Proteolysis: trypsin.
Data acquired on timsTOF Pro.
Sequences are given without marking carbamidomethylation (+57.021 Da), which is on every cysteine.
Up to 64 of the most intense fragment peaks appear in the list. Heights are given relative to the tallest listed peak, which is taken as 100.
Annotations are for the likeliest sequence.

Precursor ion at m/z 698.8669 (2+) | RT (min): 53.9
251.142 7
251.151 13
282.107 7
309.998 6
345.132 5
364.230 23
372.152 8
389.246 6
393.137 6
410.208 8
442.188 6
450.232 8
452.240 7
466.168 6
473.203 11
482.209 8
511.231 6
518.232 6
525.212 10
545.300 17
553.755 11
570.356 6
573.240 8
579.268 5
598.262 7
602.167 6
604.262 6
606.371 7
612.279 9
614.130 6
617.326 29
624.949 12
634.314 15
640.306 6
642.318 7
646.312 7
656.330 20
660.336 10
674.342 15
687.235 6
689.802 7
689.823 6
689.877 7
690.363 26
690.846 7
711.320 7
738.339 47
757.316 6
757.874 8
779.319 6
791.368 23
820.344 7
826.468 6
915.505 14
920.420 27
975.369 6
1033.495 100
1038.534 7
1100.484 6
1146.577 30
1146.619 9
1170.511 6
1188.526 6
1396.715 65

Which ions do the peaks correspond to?
545.300 y4
660.336 y5
791.368 y6
920.420 y7
1033.495 y8
1146.577 y9
642.318 y10²⁺
251.151 b2
364.230 b3
606.371 b5
690.363 p-NH3²⁺
1396.715 p

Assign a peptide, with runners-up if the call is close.
LHILEMDQEIR
ID confidence: high

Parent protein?
Myelin regulatory factor (LOC113042901, A0A6P6JFE5, Carassius auratus), residues 915 to 925; it is shared, with other genes numbering 7.

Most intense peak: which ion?
m/z 1033.495 corresponds to y8, i.e. the last 8 residues (LEMDQEIR), charge 1+.